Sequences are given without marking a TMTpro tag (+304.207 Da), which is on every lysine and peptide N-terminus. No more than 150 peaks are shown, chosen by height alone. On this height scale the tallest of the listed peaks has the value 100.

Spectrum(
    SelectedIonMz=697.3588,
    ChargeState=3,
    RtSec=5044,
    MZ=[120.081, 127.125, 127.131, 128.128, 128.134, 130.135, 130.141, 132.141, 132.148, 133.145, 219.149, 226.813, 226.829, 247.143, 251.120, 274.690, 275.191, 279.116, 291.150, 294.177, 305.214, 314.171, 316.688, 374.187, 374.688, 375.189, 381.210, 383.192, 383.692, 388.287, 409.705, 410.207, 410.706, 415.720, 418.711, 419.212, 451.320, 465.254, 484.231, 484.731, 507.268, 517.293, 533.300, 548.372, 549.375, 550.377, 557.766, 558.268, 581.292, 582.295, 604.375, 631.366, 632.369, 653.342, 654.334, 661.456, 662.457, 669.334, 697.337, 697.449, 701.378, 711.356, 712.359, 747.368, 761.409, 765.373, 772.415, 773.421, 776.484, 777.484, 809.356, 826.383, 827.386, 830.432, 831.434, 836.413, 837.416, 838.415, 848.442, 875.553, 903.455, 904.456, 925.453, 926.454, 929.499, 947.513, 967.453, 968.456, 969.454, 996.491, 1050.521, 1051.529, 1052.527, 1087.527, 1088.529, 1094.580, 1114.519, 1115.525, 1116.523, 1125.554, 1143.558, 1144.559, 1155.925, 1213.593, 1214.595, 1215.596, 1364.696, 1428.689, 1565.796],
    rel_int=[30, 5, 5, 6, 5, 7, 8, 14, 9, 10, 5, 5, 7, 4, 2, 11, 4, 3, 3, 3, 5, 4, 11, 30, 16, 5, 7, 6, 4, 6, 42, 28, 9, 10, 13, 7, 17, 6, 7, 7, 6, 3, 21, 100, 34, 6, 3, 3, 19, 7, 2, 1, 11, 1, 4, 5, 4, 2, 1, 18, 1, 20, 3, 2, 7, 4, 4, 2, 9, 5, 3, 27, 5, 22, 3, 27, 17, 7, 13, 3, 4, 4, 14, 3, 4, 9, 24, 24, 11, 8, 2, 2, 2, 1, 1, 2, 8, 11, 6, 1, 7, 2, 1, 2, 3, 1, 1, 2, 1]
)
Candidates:
#1 NNVESVFAVN[+0.9840]GFGFAGR (99%)
Mods: deamidation on N10
Formula: C88[13C]7H141N23[15N]2O28
Precursor mass error: -0.4 ppm
Bond coverage: 12 of 16
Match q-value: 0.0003
Measured neutral mass: 2089.055 Da
Order not fixed by the main ion series: G13-R17
Ion assignments:
immonium F	120.081
tag reporter	127.125
tag reporter	127.131
tag reporter	128.128
tag reporter	128.134
tag reporter	130.135
tag reporter	130.141
tag reporter	132.141
tag reporter	132.148
tag reporter	133.145
intact tag	305.214
y5	507.268
b2	533.300
a3	604.375
b3	632.369
y6	654.334
y7	711.356
y7 isotope	712.359
b4	761.409
y8-NH3	809.356
y8	826.383
y8 isotope	827.386
b5-H2O	830.432
b5-H2O isotope	831.434
y16^2	836.413
b5	848.442
y9	925.453
y9 isotope	926.454
b6-H2O	929.499
b6	947.513
y10	996.491
b7	1094.580
y11	1143.558
y11 isotope	1144.559
b12-H2O	1565.796

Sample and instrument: Proteolysis was carried out with trypsin. The instrument used was Orbitrap Fusion Lumos.